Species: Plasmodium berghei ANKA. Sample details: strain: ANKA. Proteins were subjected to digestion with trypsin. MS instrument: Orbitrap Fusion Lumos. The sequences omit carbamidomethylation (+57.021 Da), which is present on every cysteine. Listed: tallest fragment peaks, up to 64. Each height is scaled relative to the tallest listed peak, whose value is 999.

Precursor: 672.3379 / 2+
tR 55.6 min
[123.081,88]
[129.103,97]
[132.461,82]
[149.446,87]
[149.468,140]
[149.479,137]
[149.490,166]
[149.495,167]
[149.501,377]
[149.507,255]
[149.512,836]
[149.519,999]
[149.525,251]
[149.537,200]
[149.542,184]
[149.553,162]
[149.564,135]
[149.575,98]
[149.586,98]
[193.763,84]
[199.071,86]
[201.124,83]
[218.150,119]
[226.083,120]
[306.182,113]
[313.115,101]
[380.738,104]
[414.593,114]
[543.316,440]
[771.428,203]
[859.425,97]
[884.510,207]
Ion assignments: y_1-H2O = 129.103 | y_2-NH3 = 201.124 | y_2 = 218.150 | b_2-H2O = 226.083 | b_3-H2O = 313.115 | y_5 = 543.316 | y_7 = 771.428 | y_8 = 884.510
Sequence: ENSELDIPLDAK (prob. 0.90)
PTMs: none
Explained intensity: 21%
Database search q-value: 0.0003
Organism: Plasmodium berghei
Neutral mass: 1342.661 Da
Order not shown by the fragments: E1-E4, D6-I7, P8-D10, A11-K12